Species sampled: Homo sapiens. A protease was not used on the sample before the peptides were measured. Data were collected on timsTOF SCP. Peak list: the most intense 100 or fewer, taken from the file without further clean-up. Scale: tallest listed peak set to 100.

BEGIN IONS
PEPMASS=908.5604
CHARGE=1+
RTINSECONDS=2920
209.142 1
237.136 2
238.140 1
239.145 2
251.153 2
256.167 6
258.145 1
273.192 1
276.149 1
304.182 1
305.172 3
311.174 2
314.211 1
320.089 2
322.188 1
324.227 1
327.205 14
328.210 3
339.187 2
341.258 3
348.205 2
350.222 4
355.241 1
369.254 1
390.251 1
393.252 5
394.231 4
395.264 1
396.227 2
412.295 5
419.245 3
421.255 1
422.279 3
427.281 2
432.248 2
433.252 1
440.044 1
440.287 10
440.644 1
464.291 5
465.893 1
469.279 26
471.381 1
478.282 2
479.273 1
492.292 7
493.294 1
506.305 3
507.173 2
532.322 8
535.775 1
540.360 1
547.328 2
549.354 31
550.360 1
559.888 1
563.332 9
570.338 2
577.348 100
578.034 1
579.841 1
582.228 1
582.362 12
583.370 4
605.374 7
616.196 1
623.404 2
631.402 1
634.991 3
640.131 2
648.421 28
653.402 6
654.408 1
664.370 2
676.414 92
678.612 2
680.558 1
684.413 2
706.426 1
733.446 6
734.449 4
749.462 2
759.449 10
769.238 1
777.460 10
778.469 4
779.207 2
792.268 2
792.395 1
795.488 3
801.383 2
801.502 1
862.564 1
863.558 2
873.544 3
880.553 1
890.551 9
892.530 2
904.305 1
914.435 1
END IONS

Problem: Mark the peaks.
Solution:
- y4, 469.279
- y5 +L, 582.362
- y6 +A, 653.402
- b3 +ALA, 256.167
- b4 +A, 327.205
- b5 +L, 440.287
- b6 +H, 577.348
- b7 +V, 676.414
- b8 +T, 777.460
- y3-H2O, 314.211
- y7-H2O, 706.426
- b5-H2O, 422.279
- b8-H2O, 759.449
- a5, 412.295
- a6, 549.354
- a7, 648.421
- a8, 749.462
- precursor-H2O, 890.551
- internal-HV-CO, 209.142
- internal-HV, 237.136
- internal-LH, 251.153
- internal-ALH, 322.188
- internal-LHV, 350.222
- internal-LAAL, 369.254
- internal-ALHV, 421.255
- b4 isotope, 328.210
- a6 isotope, 550.360
- y5 isotope, 583.370
- y6 isotope, 654.408
- b8 isotope, 778.469

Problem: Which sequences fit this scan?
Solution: ALAALHVTL (prob. 0.99)